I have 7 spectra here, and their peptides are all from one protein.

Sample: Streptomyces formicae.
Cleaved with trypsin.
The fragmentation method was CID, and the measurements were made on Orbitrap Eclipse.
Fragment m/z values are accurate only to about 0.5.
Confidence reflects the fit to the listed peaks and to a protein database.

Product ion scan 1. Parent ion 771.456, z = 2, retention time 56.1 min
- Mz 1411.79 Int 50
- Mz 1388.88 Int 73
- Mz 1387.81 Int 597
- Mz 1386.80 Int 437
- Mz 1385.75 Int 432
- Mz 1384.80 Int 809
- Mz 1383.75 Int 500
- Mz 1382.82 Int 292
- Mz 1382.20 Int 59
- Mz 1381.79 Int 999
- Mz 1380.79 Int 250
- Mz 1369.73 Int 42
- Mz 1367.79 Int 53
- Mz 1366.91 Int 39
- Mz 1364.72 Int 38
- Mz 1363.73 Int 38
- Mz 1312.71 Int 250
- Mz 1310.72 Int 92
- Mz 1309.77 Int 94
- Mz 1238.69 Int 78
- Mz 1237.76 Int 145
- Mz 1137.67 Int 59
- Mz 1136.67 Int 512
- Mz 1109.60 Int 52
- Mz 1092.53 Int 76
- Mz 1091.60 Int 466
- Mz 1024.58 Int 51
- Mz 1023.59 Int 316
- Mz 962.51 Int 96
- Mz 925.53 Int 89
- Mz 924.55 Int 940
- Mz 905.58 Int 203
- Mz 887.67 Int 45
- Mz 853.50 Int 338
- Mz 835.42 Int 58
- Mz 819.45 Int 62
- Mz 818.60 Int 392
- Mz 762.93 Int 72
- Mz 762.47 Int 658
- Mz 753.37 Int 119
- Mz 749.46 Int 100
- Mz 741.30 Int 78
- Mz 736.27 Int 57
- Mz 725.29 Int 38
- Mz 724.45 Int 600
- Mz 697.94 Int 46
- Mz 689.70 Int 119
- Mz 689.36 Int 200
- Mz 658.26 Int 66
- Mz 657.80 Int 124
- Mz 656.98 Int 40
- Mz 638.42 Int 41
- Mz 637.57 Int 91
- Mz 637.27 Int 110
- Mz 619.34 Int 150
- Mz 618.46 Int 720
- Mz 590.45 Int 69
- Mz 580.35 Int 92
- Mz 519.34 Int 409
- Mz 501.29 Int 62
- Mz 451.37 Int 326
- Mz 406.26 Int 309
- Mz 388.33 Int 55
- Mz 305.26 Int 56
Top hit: (+304.21)-TLVAESGEK(+304.21) (99%)
Labelled peaks: 406.26 (b1) | 451.37 (y1) | 501.29 (b2-H2O) | 519.34 (b2) | 580.35 (y2) | 590.45 (a3) | 618.46 (b3) | 619.34 (b3 M+1) | 637.27 (y3) | 689.36 (b4) | 724.45 (y4) | 725.29 (y4 M+1) | 762.47 (parent-H2O++) | 818.60 (b5) | 819.45 (b5 M+1) | 835.42 (y5-H2O) | 853.50 (y5) | 887.67 (b6-H2O) | 905.58 (b6) | 924.55 (y6) | 925.53 (y6 M+1) | 962.51 (b7) | 1023.59 (y7) | 1024.58 (y7 M+1) | 1091.60 (b8) | 1092.53 (b8 M+1) | 1136.67 (y8) | 1137.67 (y8 M+1)

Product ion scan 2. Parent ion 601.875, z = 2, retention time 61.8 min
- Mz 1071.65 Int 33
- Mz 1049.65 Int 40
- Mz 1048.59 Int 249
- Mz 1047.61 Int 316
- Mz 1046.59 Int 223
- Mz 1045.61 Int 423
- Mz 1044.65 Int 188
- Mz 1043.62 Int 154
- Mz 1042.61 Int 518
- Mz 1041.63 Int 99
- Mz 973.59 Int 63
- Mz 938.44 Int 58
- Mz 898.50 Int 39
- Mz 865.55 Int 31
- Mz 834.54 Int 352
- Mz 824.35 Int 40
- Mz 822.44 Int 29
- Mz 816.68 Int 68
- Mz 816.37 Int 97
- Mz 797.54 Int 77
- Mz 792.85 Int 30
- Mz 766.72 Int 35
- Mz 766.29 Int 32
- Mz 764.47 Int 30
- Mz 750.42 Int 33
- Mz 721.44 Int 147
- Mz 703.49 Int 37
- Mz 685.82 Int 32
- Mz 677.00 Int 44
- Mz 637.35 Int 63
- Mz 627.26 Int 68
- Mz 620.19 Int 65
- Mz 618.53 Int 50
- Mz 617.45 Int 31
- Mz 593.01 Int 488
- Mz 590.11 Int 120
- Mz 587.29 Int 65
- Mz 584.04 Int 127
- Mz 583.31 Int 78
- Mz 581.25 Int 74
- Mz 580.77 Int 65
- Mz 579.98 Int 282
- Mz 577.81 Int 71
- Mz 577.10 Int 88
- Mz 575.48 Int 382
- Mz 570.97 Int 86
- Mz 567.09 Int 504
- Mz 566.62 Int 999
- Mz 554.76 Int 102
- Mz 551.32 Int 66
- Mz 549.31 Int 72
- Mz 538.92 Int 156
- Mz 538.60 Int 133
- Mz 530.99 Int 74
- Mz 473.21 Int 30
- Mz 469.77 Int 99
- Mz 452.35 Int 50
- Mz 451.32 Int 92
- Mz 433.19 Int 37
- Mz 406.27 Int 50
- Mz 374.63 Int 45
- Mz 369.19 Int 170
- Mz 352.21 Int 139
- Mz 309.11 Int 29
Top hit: (+304.21)-TTLTLPPR (95%)
Labelled peaks: 352.21 (y3-NH3) | 369.19 (y3) | 406.27 (b1) | 583.31 (y5) | 593.01 (parent-H2O++) | 703.49 (b4-H2O) | 721.44 (b4) | 797.54 (y7) | 816.37 (b5-H2O) | 834.54 (b5)

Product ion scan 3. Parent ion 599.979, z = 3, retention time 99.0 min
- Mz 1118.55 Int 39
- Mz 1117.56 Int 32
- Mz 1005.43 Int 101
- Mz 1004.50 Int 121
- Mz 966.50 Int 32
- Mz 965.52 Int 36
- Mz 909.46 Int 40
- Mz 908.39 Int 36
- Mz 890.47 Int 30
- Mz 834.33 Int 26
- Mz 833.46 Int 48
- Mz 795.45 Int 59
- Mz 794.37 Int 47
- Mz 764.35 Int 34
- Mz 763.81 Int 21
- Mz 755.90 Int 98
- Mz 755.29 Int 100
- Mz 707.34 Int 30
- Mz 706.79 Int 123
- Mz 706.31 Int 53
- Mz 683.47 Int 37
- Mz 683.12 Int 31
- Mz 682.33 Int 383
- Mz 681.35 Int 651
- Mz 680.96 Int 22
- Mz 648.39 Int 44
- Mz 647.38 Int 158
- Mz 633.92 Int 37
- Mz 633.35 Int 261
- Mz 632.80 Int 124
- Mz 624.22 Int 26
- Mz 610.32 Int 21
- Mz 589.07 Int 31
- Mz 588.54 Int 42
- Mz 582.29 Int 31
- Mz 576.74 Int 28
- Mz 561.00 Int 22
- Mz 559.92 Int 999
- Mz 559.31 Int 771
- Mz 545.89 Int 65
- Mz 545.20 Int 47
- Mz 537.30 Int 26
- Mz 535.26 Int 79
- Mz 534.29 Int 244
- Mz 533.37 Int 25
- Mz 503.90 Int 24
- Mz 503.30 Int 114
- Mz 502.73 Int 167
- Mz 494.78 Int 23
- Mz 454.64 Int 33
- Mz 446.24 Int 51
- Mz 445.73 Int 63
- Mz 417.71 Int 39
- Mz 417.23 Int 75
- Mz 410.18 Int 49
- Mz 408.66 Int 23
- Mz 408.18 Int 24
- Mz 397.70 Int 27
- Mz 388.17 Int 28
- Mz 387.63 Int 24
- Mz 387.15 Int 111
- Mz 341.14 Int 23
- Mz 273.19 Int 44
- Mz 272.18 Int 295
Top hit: (+304.21)-DINWGNIFFDPR (99%)
Labelled peaks: 272.18 (y2) | 387.15 (y3) | 397.70 (y6++) | 502.73 (b6++) | 533.37 (b2) | 534.29 (y4) | 535.26 (y4 M+1) | 559.31 (b7++) | 632.80 (b8++) | 647.38 (b3) | 648.39 (b3 M+1) | 681.35 (y5) | 706.79 (b9++) | 755.29 (b10-H2O++ or b10-NH3++) | 794.37 (y6) | 833.46 (b4) | 834.33 (b4 M+1) | 890.47 (b5) | 908.39 (y7) | 965.52 (y8) | 1004.50 (b6) | 1117.56 (b7)

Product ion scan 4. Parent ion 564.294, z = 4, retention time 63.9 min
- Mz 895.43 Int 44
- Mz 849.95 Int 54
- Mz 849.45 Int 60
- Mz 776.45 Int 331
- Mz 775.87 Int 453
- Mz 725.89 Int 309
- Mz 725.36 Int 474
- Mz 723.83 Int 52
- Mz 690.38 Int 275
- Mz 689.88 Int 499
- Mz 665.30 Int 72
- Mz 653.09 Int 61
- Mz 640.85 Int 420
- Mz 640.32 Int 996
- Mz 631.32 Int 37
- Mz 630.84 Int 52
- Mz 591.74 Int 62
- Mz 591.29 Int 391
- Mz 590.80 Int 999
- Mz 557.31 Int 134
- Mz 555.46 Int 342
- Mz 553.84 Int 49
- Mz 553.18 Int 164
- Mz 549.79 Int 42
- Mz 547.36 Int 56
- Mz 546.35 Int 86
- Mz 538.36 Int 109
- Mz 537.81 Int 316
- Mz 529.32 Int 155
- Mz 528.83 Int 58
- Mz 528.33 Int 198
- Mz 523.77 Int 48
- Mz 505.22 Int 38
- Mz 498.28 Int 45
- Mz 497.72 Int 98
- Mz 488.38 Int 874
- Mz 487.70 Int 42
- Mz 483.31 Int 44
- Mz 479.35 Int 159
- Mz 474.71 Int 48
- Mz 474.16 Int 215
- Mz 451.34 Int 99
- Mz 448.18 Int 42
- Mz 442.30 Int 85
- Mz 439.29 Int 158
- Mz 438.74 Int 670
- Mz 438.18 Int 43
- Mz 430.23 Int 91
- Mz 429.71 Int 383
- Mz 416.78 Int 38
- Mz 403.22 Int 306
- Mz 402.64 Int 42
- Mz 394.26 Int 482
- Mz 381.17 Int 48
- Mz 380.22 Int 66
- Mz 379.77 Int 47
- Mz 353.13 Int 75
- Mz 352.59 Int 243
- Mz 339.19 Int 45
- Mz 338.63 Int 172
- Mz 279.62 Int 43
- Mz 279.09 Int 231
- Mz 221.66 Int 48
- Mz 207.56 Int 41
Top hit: (+304.21)-HDFTAVVGEVTEHPQQR (99%)
Labelled peaks: 221.66 (b1++) | 279.09 (b2++) | 352.59 (b3++) | 403.22 (b4++) | 438.74 (b5++) | 442.30 (b1) | 488.38 (b6++) | 497.72 (y8++) | 528.33 (y4) | 537.81 (b7++) | 557.31 (b2) | 590.80 (y10++) | 630.84 (b9++) | 640.32 (y11++) | 665.30 (y5) | 689.88 (y12++) | 725.36 (y13++) | 775.87 (y14++) | 849.45 (y15++) | 895.43 (y7)

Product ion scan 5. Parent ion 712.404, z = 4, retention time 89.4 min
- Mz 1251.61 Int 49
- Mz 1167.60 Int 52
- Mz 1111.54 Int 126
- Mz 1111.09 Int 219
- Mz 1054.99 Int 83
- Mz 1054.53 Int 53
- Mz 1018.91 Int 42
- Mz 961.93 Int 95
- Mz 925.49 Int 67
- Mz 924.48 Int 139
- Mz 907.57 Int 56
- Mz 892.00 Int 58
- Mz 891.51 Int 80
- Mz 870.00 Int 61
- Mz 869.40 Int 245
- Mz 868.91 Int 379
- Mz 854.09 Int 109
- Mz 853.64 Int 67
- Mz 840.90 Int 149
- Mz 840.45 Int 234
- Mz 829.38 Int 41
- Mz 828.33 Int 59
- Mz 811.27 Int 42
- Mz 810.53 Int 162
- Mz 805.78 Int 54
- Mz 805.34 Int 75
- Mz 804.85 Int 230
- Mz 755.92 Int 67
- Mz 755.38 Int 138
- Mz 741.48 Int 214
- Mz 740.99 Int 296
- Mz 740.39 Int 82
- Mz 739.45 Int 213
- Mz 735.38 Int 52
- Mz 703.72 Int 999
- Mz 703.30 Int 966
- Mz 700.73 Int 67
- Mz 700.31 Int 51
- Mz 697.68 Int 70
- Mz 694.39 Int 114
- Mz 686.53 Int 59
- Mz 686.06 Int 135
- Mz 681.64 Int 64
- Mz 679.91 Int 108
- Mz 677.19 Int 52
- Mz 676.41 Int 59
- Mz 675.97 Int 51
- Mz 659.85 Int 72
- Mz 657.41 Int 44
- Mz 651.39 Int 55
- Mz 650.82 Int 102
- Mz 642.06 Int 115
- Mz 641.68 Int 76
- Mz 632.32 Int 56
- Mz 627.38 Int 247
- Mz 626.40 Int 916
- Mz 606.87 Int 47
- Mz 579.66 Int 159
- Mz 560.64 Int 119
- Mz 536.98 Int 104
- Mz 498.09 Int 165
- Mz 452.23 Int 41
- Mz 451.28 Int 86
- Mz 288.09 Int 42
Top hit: (+304.21)-NRPVPSEQPTVVAGWNALPQILR (99%)
Labelled peaks: 606.87 (b8++) | 626.40 (y5) | 627.38 (y5 M+1) | 739.45 (y6) | 740.39 (y6 M+1) | 755.38 (b11++) | 810.53 (y7) | 840.90 (b13++) | 868.91 (b14++) | 907.57 (y8-NH3) | 924.48 (y8) | 925.49 (y8 M+1) | 961.93 (b15++) | 1054.99 (b17++) | 1111.09 (b18++) | 1167.60 (y10)

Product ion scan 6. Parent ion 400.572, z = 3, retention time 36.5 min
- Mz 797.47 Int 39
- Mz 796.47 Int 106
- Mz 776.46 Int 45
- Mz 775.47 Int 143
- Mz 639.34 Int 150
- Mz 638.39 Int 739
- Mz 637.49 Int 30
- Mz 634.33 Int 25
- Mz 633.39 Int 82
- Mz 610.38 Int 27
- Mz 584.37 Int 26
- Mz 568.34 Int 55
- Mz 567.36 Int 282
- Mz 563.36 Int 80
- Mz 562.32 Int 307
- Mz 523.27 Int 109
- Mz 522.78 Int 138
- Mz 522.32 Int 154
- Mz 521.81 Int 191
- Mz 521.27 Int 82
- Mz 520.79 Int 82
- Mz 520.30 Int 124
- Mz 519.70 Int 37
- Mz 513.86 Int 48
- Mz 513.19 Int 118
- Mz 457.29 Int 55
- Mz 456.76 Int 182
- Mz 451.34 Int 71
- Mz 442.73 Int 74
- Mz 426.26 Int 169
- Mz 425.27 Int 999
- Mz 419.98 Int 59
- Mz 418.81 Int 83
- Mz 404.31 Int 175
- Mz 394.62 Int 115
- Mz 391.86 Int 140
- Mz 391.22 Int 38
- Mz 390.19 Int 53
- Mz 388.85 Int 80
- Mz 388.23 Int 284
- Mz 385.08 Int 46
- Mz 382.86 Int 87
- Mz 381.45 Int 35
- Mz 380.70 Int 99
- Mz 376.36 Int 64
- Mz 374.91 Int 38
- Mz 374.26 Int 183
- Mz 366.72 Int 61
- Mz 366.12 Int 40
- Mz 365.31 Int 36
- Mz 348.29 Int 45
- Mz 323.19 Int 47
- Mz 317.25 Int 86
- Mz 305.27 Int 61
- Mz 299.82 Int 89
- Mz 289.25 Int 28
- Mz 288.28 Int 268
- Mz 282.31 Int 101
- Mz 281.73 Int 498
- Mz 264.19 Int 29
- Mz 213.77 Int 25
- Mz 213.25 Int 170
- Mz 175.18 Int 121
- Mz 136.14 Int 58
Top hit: (+304.21)-VYAHHLR (99%)
Labelled peaks: 136.14 (imm. Y) | 175.18 (y1) | 213.25 (y3++) | 281.73 (y4++) | 288.28 (y2) | 317.25 (y5++) | 376.36 (a1) | 388.23 (b4++) | 394.62 (parent-H2O+++) | 404.31 (b1) | 425.27 (y3) | 426.26 (y3 M+1) | 456.76 (b5++) | 513.19 (b6++) | 562.32 (y4) | 563.36 (y4 M+1) | 567.36 (b2) | 568.34 (b2 M+1) | 610.38 (a3) | 633.39 (y5) | 634.33 (y5 M+1) | 638.39 (b3) | 639.34 (b3 M+1) | 775.47 (b4) | 776.46 (b4 M+1) | 796.47 (y6) | 797.47 (y6 M+1)

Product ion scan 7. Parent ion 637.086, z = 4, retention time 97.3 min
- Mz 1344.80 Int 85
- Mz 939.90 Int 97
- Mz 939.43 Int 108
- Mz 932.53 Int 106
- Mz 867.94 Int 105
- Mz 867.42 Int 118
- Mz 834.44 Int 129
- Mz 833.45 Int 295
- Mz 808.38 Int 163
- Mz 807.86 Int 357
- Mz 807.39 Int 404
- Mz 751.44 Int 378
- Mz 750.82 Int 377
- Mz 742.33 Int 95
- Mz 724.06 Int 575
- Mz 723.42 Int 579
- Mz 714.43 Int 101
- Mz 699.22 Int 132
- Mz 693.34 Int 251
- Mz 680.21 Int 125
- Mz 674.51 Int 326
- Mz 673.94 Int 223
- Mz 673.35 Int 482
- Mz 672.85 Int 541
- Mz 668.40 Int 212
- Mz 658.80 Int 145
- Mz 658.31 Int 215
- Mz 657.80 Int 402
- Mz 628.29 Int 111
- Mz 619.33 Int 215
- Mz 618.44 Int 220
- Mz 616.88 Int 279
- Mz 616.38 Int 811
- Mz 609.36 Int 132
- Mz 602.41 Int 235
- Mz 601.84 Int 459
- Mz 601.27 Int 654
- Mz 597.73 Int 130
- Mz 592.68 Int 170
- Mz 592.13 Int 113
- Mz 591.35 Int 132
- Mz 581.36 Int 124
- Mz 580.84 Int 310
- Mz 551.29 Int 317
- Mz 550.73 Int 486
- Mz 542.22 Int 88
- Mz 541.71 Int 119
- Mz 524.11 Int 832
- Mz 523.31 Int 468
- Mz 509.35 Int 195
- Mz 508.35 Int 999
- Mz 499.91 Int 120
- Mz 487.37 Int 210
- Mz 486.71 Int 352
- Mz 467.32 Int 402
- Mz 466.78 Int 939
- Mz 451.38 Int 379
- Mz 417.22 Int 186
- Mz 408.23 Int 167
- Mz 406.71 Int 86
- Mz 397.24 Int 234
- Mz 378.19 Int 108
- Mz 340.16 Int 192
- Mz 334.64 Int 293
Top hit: (+304.21)-EALSQVLDAITQC(+57.02)GSC(+57.02)GK(+304.21) (99%)
Labelled peaks: 334.64 (y3++) | 378.19 (y4++) | 406.71 (y5++) | 451.38 (y1) | 486.71 (y6++) | 508.35 (y2) | 509.35 (y2 M+1) | 550.73 (y7++) | 601.27 (y8++) | 616.38 (b9++) | 618.44 (b3) | 657.80 (y9++) | 668.40 (y3) | 672.85 (b10++) | 693.34 (y10++) | 714.43 (b11-H2O++) | 723.42 (b11++) | 750.82 (y11++) | 807.39 (y12++) | 833.45 (b5) | 834.44 (b5 M+1) | 867.42 (b13++) | 932.53 (b6) | 939.43 (b15++) | 1344.80 (b10)

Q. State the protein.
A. Kinase protein (KY5_6289, A0A291QIF5).

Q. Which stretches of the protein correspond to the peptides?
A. TLVAESGEK (11-19), DINWGNIFFDPR (147-158), NRPVPSEQPTVVAGWNALPQILR (257-279), EALSQVLDAITQCGSCGK (304-321), TTLTLPPR (339-346), VYAHHLR (370-376), HDFTAVVGEVTEHPQQR (382-398).

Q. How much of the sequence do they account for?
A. 21% (94 of 449 residues).